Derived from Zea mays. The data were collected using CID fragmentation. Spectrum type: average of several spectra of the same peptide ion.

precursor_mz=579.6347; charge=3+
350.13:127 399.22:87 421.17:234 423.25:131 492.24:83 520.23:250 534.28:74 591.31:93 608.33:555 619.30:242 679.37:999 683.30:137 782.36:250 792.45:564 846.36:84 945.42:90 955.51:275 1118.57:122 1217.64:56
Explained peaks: {"423.25": "y(3)", "608.33": "y(5)", "679.37": "y(6)", "792.45": "y(7)", "955.51": "y(8)", "1118.57": "y(9)", "1217.64": "y(10)", "350.13": "b(3)", "421.17": "b(4)", "520.23": "b(5)", "619.30": "b(6)", "782.36": "b(7)", "945.42": "b(8)", "591.31": "y(5)-NH3", "492.24": "a(5)", "399.22": "int(EAVV)"}
Candidate: GYEAVVYYLAGQYLK
Conf.: almost certain, 99%
PTMs: none
Formula: C84H121N17O23
Monoisotopic mass: 1735.8821 Da
Bonds covered: 9 of 14
Protein: Polyamine oxidase 1 (MPAO1, O64411)
Protein positions: 232-246
Residues whose order the peaks leave open: G1-E3, G11-Q12, Y13-K15